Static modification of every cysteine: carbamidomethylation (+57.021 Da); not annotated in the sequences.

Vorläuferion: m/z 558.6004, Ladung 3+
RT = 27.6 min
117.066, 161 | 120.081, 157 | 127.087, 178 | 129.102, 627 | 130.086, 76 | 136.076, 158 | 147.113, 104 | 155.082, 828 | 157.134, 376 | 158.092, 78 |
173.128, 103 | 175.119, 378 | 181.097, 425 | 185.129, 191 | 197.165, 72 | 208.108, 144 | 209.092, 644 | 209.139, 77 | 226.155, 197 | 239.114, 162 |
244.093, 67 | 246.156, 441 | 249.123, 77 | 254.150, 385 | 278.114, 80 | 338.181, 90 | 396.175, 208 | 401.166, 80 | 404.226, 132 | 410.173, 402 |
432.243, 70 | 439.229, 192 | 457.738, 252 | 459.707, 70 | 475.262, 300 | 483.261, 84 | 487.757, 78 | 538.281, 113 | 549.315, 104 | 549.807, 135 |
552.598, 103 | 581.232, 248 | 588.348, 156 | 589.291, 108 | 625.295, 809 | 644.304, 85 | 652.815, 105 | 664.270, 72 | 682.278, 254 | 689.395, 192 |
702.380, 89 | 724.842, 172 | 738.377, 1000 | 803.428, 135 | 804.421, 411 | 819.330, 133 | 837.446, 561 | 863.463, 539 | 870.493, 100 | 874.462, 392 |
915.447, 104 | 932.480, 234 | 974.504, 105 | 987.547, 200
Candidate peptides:
  QPGSNDTHVIGEYTR (prob. 99%)
Mods: none | Theoretical neutral mass: 1672.7805 Da | Mass error: -0.7 ppm | Intensity explained: 40% | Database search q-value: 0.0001 | From protein: Lipoprotein (MXAN_6367, Q1CYN2) | Species: Myxococcus xanthus | Order taken from the database: Q1-P2, G3-S4, N5-D6, G11-E12, Y13-T14
Ions assigned: 136.076 [imm Y], 158.092 [y(1)-NH3+], 175.119 [y(1)+], 208.108 [b(2)-H2O+], 209.092 [b(2)-NH3+], 338.181 [internal-THV], 410.173 [b(8)-H2O++], 439.229 [y(3)+], 459.707 [b(9)-H2O++], 487.757 [y(8)++], 538.281 [y(9)++], 552.598 [prec-H2O+++], 581.232 [b(6)-H2O+], 625.295 [y(5)+], 644.304 [y(11)-NH3++], 652.815 [y(11)++], 682.278 [b(7)-H2O+], 724.842 [y(13)++], 738.377 [y(6)+], 819.330 [b(8)-H2O+], 837.446 [y(7)+], 974.504 [y(8)+]

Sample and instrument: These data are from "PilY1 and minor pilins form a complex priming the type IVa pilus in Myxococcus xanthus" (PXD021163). The sample was sourced from Myxococcus xanthus DK 1622. Sample details: strain: DK1622 derivative. Digestion: trypsin. The data come from Q Exactive.